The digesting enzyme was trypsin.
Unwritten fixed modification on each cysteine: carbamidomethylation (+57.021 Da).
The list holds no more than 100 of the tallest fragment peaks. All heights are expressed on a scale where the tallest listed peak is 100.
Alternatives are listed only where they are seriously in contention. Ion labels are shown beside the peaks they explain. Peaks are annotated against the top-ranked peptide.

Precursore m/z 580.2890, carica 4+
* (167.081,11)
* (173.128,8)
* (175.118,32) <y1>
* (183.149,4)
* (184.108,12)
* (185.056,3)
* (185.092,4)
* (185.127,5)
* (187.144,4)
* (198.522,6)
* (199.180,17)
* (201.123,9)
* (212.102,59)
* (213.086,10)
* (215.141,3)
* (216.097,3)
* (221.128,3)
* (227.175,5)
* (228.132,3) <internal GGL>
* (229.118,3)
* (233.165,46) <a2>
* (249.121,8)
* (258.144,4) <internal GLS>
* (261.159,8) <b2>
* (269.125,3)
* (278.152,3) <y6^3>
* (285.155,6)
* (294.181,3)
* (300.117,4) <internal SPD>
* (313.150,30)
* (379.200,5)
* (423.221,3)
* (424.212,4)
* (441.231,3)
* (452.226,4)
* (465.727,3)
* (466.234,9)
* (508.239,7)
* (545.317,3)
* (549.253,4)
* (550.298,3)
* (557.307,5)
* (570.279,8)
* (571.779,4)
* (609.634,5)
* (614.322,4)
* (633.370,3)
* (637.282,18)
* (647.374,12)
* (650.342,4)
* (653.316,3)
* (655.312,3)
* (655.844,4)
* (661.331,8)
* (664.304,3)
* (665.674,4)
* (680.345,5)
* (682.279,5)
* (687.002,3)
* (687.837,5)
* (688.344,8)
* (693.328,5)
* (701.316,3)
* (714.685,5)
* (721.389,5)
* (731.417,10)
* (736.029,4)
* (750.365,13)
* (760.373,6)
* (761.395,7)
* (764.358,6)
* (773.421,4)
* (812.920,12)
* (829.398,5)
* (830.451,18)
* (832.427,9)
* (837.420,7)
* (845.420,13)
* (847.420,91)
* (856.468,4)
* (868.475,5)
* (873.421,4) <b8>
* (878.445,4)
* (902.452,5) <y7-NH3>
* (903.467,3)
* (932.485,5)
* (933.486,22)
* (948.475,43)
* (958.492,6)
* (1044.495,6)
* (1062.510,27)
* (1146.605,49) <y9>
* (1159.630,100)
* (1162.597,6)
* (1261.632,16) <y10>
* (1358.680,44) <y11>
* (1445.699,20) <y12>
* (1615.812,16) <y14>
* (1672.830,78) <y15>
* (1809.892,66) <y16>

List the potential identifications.
IFTM[Oxidation]HGGLSPDLNSMEQIRR
Assignment confidence: 0.99